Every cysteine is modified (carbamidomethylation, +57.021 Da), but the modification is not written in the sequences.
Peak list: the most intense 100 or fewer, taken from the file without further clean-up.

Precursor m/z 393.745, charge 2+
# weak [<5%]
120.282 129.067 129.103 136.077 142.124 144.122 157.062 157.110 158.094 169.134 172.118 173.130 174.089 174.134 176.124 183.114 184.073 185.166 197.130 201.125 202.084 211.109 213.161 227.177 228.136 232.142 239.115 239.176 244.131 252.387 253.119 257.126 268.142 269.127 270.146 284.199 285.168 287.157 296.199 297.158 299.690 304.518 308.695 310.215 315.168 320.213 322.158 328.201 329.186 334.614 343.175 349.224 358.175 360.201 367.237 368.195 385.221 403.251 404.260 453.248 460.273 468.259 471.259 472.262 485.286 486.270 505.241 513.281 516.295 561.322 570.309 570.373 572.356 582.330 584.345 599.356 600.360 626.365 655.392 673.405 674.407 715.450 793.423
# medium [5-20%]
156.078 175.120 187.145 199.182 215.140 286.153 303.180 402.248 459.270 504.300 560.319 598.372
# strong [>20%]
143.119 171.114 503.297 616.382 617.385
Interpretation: AVITVQR
Match probability: 0.99
Modifications: none | Monoisotopic mass: 785.4759 Da | Explained intensity: 82% | Taxon: Trichoplusia ni | Observed mass: 785.475 Da
Fragment ions: y1 175.120; y2 303.180; y3 402.248; y4 503.297; y5 616.382; y5(2+) 308.695; y6 715.450; b2 171.114; b3 284.199; y1-18 157.110; y1-17 158.094; y2-18 285.168; y2-17 286.153; y3-17 385.221; y4-18 485.286; y4-17 486.270; y5-18 598.372; y5-17 599.356; y5-18(2+) 299.690; y6-18(2+) 349.224; b4-18 367.237; a2 143.119; internal-TV-28 173.130; internal-TV-18 183.114; internal-VI-28 185.166; internal-IT-28 187.145; internal-IT-18 197.130; internal-TV 201.125; internal-VI 213.161; internal-IT 215.140; internal-VQ 228.136; internal-TVQ 329.186; a2 iso1 144.122; b2 iso1 172.118; internal-TV-28 iso1 174.134; y1 iso1 176.124; y2-17 iso1 287.157; y3 iso1 403.251; y4 iso1 504.300; y5-17 iso1 600.360; y5 iso1 617.385

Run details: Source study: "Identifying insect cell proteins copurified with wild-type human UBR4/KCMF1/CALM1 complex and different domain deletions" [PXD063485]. The biological material was derived from Trichoplusia ni. Sample conditions: strain: High Five cells; material: purified recombinant human UBR4/KCMF1/CALM1 complex with copurified insect proteins; extract: HisTrap affinity and size-exclusion purification. Digestion of the proteins employed trypsin. MS2 spectra: HCD, acquired on Orbitrap Exploris 480.